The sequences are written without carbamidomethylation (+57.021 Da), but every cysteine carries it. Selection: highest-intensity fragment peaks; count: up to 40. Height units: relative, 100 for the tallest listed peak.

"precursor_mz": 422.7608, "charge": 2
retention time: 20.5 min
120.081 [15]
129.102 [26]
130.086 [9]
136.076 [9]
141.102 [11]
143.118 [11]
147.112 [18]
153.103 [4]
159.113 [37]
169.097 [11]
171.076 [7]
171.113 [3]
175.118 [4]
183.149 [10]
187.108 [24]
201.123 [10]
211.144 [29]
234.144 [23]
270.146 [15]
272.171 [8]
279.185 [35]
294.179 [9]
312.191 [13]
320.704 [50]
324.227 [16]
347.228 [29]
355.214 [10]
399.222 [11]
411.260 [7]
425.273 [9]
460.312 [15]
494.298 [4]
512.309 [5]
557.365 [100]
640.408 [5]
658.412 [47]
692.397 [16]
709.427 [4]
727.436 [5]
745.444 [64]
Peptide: VSTPLISK (prob. 0.99)
Modifications: none
Formula: C38H69N9O12
Calculated mass: 843.5066 Da
Bonds covered: 7 of 7
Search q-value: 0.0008
Neutral mass: 843.507 Da
Order taken from the database: none
Ion assignments:
y1: 147.112
y2: 234.144
y3: 347.228
y4: 460.312
y5: 557.365
y5^2: 279.185
y6: 658.412
y7: 745.444
b2: 187.108
y1-18: 129.102
y1-17: 130.086
y6-18: 640.408
y6-18^2: 320.704
y7-18: 727.436
b2-18: 169.097
b3-18: 270.146
a2: 159.113
internal PL-28: 183.149
internal IS: 201.123
internal PL: 211.144
internal TPL-18: 294.179
internal TPL: 312.191
internal PLI: 324.227
internal STPL: 399.222
internal PLIS: 411.260
internal TPLI: 425.273

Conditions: Digestion was done with trypsin. Fragment ions were generated by HCD.